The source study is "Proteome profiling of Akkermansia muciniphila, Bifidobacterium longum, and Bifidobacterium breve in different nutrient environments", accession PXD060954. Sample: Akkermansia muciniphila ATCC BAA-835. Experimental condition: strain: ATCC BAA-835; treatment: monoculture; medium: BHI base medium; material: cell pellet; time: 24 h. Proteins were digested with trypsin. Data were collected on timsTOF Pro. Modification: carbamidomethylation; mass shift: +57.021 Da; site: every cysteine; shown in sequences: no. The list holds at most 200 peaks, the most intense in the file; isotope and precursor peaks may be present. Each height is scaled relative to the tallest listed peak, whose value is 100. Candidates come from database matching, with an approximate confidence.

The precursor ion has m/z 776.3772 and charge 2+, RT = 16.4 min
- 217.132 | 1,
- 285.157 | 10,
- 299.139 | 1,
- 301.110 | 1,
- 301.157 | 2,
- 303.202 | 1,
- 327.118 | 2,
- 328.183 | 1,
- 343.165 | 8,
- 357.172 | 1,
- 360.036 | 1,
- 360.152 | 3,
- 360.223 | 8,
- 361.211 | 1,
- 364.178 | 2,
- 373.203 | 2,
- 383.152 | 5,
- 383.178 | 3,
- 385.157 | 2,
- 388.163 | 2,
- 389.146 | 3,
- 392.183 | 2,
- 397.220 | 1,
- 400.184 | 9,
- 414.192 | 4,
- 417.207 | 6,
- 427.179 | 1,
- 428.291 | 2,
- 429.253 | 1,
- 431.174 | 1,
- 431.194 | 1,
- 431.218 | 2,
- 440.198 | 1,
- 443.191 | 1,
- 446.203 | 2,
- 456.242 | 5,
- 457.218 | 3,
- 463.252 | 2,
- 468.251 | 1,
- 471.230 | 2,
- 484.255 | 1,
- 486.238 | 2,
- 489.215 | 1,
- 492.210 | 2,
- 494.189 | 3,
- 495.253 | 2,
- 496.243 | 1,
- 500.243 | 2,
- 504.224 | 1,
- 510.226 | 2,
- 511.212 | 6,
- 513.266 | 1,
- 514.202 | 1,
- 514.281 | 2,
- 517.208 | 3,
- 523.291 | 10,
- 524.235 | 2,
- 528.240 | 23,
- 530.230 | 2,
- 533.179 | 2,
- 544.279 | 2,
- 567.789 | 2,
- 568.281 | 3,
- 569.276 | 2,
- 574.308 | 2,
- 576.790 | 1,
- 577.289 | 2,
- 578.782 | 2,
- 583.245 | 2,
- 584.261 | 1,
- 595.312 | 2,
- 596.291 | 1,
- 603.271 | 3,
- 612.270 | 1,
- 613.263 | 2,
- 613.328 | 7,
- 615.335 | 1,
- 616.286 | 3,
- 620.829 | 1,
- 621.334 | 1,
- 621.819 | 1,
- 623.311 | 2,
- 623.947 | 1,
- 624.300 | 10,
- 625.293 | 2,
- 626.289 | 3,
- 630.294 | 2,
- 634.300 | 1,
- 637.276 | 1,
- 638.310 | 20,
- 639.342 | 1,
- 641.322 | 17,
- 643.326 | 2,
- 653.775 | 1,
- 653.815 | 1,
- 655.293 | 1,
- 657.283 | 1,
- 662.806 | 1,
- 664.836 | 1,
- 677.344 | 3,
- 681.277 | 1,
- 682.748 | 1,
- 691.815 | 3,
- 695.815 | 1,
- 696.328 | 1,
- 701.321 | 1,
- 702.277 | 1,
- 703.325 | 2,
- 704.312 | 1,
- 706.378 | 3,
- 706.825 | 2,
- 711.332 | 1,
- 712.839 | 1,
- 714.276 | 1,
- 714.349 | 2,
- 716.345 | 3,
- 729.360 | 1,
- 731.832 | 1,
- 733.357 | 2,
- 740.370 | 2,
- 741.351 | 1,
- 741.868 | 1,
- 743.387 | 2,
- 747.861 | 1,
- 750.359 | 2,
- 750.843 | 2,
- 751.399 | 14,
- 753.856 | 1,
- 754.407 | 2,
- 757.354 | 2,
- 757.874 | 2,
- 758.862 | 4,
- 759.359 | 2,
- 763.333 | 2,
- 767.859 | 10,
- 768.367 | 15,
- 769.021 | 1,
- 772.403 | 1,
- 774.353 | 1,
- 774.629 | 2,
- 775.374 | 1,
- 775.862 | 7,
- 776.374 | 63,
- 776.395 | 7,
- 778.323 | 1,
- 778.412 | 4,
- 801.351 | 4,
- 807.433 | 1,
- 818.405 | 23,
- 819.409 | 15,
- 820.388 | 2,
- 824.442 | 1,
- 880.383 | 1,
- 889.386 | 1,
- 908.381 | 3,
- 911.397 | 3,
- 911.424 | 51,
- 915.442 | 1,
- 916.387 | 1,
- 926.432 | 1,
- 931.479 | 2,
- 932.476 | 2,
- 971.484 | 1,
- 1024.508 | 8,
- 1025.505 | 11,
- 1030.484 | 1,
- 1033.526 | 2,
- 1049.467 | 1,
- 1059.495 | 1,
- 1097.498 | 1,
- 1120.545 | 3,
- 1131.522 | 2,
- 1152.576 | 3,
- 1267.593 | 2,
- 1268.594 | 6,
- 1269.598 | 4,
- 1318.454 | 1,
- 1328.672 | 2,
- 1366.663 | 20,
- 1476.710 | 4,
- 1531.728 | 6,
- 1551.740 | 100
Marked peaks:
| m/z | ion |
|---|---|
| 303.202 | y3 +GVK |
| 360.223 | y4 +G |
| 523.291 | y5 +Y |
| 638.310 | y6 +D |
| 751.399 | y7 +L |
| 911.424 | y8 +C |
| 1024.508 | y9 +I |
| 1152.576 | y10 +Q |
| 576.790 | y10 2+ |
| 1267.593 | y11 +D |
| 634.300 | y11 2+ |
| 1366.663 | y12 +V |
| 747.861 | y13 2+ +Q |
| 285.157 | b3 +GQV |
| 400.184 | b4 +D |
| 528.240 | b5 +Q |
| 641.322 | b6 +I |
| 801.351 | b7 +C |
| 567.789 | y10-H2O 2+ |
| 568.281 | y10-NH3 2+ |
| 625.293 | y11-H2O 2+ |
| 1476.710 | y13-H2O |
| 383.152 | b4-NH3 |
| 510.226 | b5-H2O |
| 511.212 | b5-NH3 |
| 623.311 | b6-H2O |
| 624.300 | b6-NH3 |
| 500.243 | a5 |
| 613.328 | a6 |
| 767.859 | parent-NH3 2+ |
| 776.374 | parent 2+ |
| 1551.740 | parent |
| 389.146 | internal-CLD |
| 392.183 | internal-LDY |
| 456.242 | internal-VDQI |
| 517.208 | internal-DQIC |
| 768.367 | parent-NH3 2+ isotope |
First choice: GQVDQICLDYGGVK
Confidence: confident, 99%
Modified residues: only the fixed ones
Explained intensity: 58%
Protein's organism: Akkermansia muciniphila